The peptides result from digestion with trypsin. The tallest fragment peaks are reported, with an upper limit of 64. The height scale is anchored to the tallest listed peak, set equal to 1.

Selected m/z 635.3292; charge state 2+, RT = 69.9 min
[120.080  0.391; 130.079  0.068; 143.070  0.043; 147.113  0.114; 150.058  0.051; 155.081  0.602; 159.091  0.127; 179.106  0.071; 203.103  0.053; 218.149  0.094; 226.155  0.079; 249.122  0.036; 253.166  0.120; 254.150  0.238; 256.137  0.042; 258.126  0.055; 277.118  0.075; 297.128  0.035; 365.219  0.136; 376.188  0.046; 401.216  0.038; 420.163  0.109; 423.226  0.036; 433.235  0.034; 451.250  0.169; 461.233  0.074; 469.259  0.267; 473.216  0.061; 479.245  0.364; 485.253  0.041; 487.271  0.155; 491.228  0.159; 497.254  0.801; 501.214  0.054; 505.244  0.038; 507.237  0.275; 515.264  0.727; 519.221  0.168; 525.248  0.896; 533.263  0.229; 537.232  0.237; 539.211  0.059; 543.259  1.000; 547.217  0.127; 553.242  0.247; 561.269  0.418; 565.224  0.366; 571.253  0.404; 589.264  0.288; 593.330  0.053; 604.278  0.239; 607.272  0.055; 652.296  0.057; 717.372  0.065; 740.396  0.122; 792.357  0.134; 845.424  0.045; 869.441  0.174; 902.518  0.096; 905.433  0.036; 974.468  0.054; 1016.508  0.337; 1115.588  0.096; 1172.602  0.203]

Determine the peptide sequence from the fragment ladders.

Precursor at m/z 635.3292 and 2+, hence neutral mass 1268.644 Da.

y series read C-terminus first; origin at water plus a proton (19.018):
y1 147.113: +128.095 = K
y2 218.149: +71.036 = A
y3 365.219: +147.070 = F
y5 593.330: +228.111 = a gap consistent with D + L/I, or E + V, or M + P
y6 740.396: +147.066 = F
y7 869.441: +129.045 = E
y8 1016.508: +147.067 = F
y9 1115.588: +99.080 = V
y10 1172.602: +57.014 = G
From: last y ion; to: whole peptide (MH+); difference: 97.05 = P

Take a proton (1.007) as the start and read the b series from the N-terminus:
b2 155.081: +154.074 = a gap consistent with G + P
b3 254.150: +99.069 = V
b4 401.216: +147.066 = F
b(n) 792.357: +391.141 = a gap, not read here
b(n) 905.433: +113.076 = L/I
Last b -> MH+ - H2O (whole peptide): 346.21 = a gap, not read here

From b 792.357, y 593.330 and the neutral mass: 115.03 = D

The matching peptide is PGVFEFDIFAK; 1268.644 Da is its calculated mass. The steps do not tell L from I, so the letters chosen there are not shown by the ladders.

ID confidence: 99%
Annotated peaks: {"y1": 147.11, "y2": 218.15, "y3": 365.22, "y5": 593.33, "y6": 740.40, "y7": 869.44, "y8": 1016.51, "y9": 1115.59, "y10": 1172.60, "b2": 155.08, "b3": 254.15, "b4": 401.22, "b7": 792.36, "b8": 905.43, "a3": 226.16, "VFE internal": 376.19, "FEFD internal": 539.21, "immonium F": 120.08}